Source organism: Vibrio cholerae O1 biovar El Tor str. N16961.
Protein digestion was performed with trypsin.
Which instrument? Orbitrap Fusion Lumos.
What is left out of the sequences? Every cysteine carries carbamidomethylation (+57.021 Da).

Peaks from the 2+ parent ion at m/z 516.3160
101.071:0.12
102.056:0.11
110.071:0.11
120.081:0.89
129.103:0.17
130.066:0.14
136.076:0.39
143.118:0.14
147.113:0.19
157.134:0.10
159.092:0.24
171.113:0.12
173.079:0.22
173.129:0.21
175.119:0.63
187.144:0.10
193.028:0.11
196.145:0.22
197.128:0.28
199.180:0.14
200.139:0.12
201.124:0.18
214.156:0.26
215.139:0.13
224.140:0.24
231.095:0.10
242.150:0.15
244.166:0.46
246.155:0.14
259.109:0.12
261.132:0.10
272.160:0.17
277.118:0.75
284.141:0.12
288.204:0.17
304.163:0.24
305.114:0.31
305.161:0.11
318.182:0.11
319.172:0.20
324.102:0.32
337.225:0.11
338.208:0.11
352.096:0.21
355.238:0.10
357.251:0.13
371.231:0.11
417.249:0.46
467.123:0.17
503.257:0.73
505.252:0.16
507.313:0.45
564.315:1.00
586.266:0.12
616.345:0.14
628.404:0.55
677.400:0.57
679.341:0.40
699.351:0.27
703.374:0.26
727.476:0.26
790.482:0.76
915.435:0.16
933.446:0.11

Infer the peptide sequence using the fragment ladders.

In neutral form, the 2+ precursor at m/z 516.3160 has a mass of 1030.617 Da.

Reading the y ions from the C-terminus, with water plus a proton (19.018) as the start:
y1 175.119: +156.101 = R
y2 304.163: +129.044 = E
y3 417.249: +113.086 = L/I
y4 564.315: +147.066 = F
y5 677.400: +113.085 = L/I
y6 790.482: +113.082 = L/I
Going from the last y ion to the whole peptide (MH+): 241.14 = a mass that would fit L/I + Q

b fragments, read from the N-terminus, starting with one proton (1.007):
b2 242.150: +241.143 = a mass that would fit L/I + Q
b3 355.238: +113.088 = L/I

Reading, N- to C-terminus: {241.143}LLFLER (unresolved stretches are given as masses). Read L as L or I.

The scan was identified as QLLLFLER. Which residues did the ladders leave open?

241.143: QL, 241.143 by calculation
Total: 1030.618 Da calculated, 1030.617 Da from the precursor.

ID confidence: confident
Interpreted peaks: y_1 175.119; y_2 304.163; y_3 417.249; y_4 564.315; y_5 677.400; y_6 790.482; b_2 242.150; b_3 355.238; b_2-H2O 224.140; b_3-H2O 337.225; b_3-NH3 338.208; a_1 101.071; a_2 214.156; precursor-H2O++ 507.313; immonium E 102.056; immonium F 120.081
Likely interfering peptide: FHATELFSLGAEAR [z=3] - y_2 246.155; y_5 503.257; b_5 586.266; y_6 616.345; b_6 699.351; y_7 703.374; b_8 933.446